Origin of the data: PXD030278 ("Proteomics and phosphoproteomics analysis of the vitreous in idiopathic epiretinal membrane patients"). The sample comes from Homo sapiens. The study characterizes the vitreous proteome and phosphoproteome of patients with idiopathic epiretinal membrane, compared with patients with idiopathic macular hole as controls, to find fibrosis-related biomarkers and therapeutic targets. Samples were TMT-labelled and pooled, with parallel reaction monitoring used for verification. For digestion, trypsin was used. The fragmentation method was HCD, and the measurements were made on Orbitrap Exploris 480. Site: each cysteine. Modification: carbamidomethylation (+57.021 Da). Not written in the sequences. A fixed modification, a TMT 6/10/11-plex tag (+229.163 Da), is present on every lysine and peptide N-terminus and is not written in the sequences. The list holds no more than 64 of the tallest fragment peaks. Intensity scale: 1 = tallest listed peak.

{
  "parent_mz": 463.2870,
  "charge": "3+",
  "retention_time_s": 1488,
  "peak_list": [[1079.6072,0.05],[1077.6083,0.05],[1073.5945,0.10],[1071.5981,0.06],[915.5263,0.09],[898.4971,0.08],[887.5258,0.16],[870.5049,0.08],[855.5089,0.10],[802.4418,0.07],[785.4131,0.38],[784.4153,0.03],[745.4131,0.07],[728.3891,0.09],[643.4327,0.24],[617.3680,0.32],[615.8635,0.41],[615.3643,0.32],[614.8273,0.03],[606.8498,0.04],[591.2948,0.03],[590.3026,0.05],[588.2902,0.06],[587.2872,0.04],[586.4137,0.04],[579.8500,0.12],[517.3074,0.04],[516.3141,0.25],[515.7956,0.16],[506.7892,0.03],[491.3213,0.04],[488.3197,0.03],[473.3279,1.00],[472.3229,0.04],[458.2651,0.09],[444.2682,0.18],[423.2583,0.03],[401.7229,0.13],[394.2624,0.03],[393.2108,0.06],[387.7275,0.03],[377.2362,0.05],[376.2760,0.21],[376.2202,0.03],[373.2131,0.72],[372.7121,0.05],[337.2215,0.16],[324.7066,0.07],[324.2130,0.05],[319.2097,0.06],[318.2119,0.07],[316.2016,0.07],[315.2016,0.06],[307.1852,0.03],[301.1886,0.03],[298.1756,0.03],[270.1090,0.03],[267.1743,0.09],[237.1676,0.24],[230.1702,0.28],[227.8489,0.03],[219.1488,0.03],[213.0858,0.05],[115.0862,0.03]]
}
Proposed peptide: FRPDGLPK [99%]
Modified residues: only the fixed ones; Monoisotopic mass: 1386.8389 Da; Error: +0.2 ppm; Matched intensity: 59%; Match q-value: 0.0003; Source protein: Serum amyloid A-4 protein (SAA4, P35542); Location: 121-128; Organism: Homo sapiens; Measured neutral mass: 1386.839 Da
Assignments:
213.09: int PD
230.17: tag ion
237.17: y2^2
267.17: b2^2
270.11: int PDG
307.19: b3-17^2
373.21: b4^2
376.28: y1
377.24: b1
393.21: b5-17^2
401.72: b5^2
458.27: b6^2
473.33: y2
506.79: b7^2
516.31: b2-17
586.41: y3
643.43: y4
728.39: b4-17
745.41: b4
785.41: b5-17
802.44: b5
855.51: y6
887.53: a6
898.50: b6-17
915.53: b6